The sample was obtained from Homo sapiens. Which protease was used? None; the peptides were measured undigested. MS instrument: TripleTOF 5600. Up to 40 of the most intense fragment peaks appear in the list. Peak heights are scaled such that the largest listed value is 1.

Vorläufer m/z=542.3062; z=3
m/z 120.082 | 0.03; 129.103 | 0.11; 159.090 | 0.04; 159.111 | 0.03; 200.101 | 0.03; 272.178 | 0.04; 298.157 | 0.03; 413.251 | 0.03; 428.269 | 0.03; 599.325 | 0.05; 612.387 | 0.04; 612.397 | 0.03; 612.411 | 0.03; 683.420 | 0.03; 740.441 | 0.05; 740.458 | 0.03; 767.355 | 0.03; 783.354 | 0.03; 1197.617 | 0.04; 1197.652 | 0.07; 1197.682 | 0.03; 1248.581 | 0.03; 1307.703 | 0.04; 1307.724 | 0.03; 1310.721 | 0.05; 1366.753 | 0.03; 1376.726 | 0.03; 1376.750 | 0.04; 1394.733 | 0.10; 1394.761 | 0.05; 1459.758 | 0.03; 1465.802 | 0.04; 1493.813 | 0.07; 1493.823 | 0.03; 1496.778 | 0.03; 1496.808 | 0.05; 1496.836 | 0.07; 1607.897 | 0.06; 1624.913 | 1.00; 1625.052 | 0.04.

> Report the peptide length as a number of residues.
A total of 15 residues.

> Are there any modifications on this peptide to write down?
No, none to report.

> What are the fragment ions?
imm. W 159.090
int(AAG) 200.101
b2-17 298.157
b3 428.269
y12^2+ 599.325
b5 612.387
b6 683.420
b7 740.441
y12 1197.652
b12 1307.703
y13 1310.721
b13-18 1376.726
b13 1394.733
a14 1465.802
b14 1493.813
y14 1496.808

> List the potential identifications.
1. KWLLAAGAQKCHSVI: 99%

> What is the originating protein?
Tripeptidyl-peptidase 1 (TPP1, O14773), residues 101 to 115.

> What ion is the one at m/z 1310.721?
m/z 1310.721, ion y13, the last 13 residues (LLAAGAQKCHSVI), charge 1+.